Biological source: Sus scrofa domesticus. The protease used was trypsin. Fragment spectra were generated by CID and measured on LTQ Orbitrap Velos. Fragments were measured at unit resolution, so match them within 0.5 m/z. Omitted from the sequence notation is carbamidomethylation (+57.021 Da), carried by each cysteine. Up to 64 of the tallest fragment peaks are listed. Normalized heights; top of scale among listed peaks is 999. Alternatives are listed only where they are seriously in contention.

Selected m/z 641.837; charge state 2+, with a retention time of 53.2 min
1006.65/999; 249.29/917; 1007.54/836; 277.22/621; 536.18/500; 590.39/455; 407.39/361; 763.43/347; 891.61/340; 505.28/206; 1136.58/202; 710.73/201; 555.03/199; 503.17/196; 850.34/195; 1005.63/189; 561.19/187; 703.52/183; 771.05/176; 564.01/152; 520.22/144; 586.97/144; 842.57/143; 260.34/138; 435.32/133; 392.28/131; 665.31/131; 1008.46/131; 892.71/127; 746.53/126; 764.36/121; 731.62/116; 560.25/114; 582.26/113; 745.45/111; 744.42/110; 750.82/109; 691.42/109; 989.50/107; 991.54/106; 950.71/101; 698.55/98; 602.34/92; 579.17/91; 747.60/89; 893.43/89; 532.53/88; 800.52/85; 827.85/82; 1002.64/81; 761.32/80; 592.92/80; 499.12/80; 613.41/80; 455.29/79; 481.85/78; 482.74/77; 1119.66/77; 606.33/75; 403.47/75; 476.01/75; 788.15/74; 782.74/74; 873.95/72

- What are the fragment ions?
  260.34 = y2 +IK, 407.39 = y3 +F, 536.18 = y4 +E, 763.43 = y6 +QV, 891.61 = y7 +Q, 1006.65 = y8 +D, 277.22 = b2 +YL, 392.28 = b3 +D, 520.22 = b4 +Q, 1136.58 = b9, 745.45 = y6-H2O, 746.53 = y6-NH3, 989.50 = y8-NH3, 503.17 = b4-NH3, 1005.63 = b8-H2O, 249.29 = a2, 764.36 = y6 13C, 892.71 = y7 13C

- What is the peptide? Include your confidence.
  YLDQQVEFIK (prob. 99%)